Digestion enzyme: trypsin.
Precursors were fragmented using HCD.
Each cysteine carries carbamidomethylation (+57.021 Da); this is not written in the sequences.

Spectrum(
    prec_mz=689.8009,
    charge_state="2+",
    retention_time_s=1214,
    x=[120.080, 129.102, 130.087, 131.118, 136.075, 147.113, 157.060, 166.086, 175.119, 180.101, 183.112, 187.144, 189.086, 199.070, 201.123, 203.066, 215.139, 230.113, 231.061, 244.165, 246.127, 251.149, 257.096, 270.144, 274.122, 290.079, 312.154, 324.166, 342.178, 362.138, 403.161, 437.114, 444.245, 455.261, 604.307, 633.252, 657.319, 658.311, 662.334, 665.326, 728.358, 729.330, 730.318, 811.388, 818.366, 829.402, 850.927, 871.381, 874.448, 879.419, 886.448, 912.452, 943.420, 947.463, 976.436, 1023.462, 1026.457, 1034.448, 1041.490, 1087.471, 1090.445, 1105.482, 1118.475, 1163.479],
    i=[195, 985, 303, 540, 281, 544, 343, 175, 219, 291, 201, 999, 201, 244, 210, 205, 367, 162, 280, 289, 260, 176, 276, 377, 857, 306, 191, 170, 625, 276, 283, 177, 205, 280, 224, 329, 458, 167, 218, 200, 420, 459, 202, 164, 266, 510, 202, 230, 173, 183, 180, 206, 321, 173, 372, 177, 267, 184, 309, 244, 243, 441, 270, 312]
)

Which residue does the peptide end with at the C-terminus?
Valine [V].

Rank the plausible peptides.
ICEM(+15.99)TASDIHSV (prob. 99%)

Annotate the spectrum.
274.12,b2
342.18,y3
829.40,y8
657.32,y6
1105.48,y10
728.36,y7
976.44,y9
633.25,y11^2
1041.49,y10-64
403.16,b3
455.26,y4
246.13,a2
1087.47,y10-18
437.11,int(CEM(+15.99))
324.17,y3-18
811.39,y8-18

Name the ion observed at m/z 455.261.
The ion at m/z 455.261 is y4, corresponding to the last 4 residues (IHSV), charge 1+.

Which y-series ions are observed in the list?
y3, y4, y6, y7, y8, y9, y10 and y11.

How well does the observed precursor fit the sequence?
Since the calculated m/z is 689.8025, the error works out to -2.3 ppm.